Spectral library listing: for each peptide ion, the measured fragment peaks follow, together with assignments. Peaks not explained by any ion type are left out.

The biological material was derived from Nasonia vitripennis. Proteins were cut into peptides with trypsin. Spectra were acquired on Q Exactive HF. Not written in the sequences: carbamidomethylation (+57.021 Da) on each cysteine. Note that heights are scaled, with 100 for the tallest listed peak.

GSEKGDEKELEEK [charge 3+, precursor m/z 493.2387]
102.055	15	immonium E
117.065	9	a2
127.050	3	b2-H2O
129.102	100	y1-H2O
130.086	18	y1-NH3
145.061	7	b2
147.113	25	y1
215.139	3	int(EL-CO)
243.134	5	int(EL)
256.092	6	b3-H2O
258.145	29	y2-H2O
276.155	26	y2
301.153	3	int(KGD)
354.166	2	int(ELE-H2O)
372.175	2	int(ELE)
379.702	2	y6-NH3++
384.185	3	b4-H2O
387.187	12	y3-H2O
388.211	6	y6++
405.197	11	y3
430.192	6	int(EKGD)
443.728	37	y7-H2O++
452.735	21	y7++
471.712	2	b9-H2O++
480.713	6	b9++
487.234	8	prec-H2O+++
518.282	18	y4
537.262	2	b10++
538.758	12	y9++
556.234	9	b6-H2O
574.246	51	b6
593.277	2	b11-NH3++
601.790	2	b11++
602.810	11	y10++
629.314	9	y5-H2O
647.325	31	y5
658.315	2	y11-H2O++
658.825	3	y11-NH3++
666.304	5	b12++
667.325	6	y11++
685.279	3	b7-H2O
703.292	9	b7
775.420	2	y6
960.435	2	b9
1076.498	2	y9
Reliability: near certain